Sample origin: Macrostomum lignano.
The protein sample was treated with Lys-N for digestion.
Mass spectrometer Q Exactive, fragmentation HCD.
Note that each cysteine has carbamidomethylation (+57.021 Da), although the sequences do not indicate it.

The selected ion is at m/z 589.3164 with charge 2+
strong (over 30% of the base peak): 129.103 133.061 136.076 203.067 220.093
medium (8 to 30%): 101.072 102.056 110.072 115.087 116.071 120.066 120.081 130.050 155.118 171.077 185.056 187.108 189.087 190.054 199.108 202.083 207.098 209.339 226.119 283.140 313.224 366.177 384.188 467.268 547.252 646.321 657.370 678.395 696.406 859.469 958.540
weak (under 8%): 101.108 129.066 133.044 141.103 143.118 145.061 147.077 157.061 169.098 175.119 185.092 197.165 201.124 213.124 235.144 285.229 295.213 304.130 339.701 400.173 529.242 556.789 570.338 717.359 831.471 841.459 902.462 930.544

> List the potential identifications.
KIAPQGTYVSN
Assignment confidence: 99%
Competing matches: none in contention

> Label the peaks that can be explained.
101.072 (Imm-Q), 101.108 (a1), 133.061 (y1), 136.076 (Imm-Y), 141.103 (AP-CO internal), 169.098 (AP internal), 187.108 (VS internal), 202.083 (y2-H2O), 203.067 (y2-NH3), 220.093 (y2), 226.119 (PQ internal), 283.140 (PQG internal), 285.229 (a3), 295.213 (b3-H2O), 313.224 (b3), 339.701 (b7-H2O++), 384.188 (PQGT internal), 547.252 (PQGTY internal), 646.321 (PQGTYV internal), 678.395 (b7-H2O), 696.406 (b7), 831.471 (a8), 841.459 (b8-H2O), 859.469 (b8), 930.544 (a9), 958.540 (b9)

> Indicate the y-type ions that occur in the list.
y1 and y2.

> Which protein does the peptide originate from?
MACPF domain-containing protein (BOX15_Mlig022132g2, A0A267E1U5), residues 1327 to 1337 (not unique: other genes encoding it, 1).